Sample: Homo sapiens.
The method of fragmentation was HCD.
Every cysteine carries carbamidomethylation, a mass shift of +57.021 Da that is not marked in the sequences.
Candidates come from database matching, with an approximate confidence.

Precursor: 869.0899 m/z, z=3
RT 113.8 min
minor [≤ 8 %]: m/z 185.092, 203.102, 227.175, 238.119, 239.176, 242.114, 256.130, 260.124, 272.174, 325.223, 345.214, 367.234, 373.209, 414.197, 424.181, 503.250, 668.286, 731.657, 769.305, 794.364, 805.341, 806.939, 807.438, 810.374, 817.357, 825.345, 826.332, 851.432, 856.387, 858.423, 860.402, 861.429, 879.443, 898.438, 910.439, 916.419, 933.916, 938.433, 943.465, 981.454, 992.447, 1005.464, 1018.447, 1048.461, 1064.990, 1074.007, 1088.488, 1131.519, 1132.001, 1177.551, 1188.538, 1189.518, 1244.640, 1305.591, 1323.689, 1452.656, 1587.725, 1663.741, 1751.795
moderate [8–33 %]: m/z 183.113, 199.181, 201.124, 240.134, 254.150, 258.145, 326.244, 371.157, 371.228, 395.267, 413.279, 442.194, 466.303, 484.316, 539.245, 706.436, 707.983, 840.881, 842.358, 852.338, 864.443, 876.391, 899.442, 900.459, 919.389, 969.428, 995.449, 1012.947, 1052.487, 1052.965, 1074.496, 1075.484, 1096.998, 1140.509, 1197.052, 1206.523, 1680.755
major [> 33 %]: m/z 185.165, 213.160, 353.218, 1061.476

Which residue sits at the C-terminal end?
Asparagine, symbol N.

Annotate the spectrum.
[(183.113, "int(IS-18)"), (185.092, "int(PS)"), (185.165, "a2"), (199.181, "int(II-28)"), (201.124, "int(IS)"), (213.160, "b2"), (227.175, "int(II)"), (238.119, "int(SAP-18)"), (240.134, "int(EK-18)"), (256.130, "int(SAP)"), (258.145, "int(EK)"), (326.244, "b3"), (371.157, "int(PSAD)"), (395.267, "b4-18"), (413.279, "b4"), (442.194, "int(PSADA)"), (466.303, "b5-18"), (484.316, "b5"), (539.245, "y4"), (668.286, "y5"), (805.341, "y6"), (840.881, "y14(2+)"), (876.391, "y15(2+)"), (919.389, "y7"), (933.916, "y16(2+)"), (969.428, "y17(2+)"), (1012.947, "y18(2+)"), (1018.447, "y8"), (1052.487, "y19-18(2+)"), (1052.965, "y19-17(2+)"), (1061.476, "y19(2+)"), (1075.484, "y9"), (1088.488, "y20-17(2+)"), (1096.998, "y20(2+)"), (1131.519, "y21-18(2+)"), (1132.001, "y21-17(2+)"), (1140.509, "y21(2+)"), (1188.538, "y22-17(2+)"), (1197.052, "y22(2+)"), (1206.523, "y10"), (1305.591, "y11"), (1452.656, "y12"), (1663.741, "y14-17"), (1680.755, "y14"), (1751.795, "y15")]

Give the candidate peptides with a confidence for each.
VIISAPSADAPMFVMGVNHEKYDN
Probability correct: 0.99
Other candidates: nothing close

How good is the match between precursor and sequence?
The mass error is +4.8 ppm, as the calculated m/z is 869.0857.